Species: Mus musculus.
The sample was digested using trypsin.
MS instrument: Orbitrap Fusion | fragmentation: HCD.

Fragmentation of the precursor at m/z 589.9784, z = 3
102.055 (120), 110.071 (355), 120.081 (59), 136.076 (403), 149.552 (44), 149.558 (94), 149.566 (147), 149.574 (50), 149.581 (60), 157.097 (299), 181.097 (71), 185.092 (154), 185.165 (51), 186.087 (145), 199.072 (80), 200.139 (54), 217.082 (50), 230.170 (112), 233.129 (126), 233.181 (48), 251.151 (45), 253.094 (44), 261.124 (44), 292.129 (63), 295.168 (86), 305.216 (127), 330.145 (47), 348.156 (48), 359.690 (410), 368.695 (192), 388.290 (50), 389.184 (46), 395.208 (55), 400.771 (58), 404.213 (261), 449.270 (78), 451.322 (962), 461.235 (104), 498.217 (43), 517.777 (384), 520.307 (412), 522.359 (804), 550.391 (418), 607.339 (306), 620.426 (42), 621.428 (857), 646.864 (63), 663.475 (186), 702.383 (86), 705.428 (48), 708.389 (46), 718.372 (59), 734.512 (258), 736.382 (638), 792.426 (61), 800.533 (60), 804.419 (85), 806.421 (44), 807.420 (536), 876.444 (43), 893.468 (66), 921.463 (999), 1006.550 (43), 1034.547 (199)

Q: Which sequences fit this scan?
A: SPYQEFTDHLVK[+304.2071] (0.99)

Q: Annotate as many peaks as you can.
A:
451.32 → y_1
550.39 → y_2
136.08 → imm. Y
110.07 → imm. H
157.10 → a_2
663.48 → y_3
185.09 → b_2
305.22 → whole tag
102.06 → imm. E
702.38 → y_9-17^2
646.86 → y_8^2
792.43 → y_10^2
800.53 → y_4
120.08 → imm. F
400.77 → y_4^2
348.16 → b_3
330.15 → b_3-18
389.18 → internal-PYQ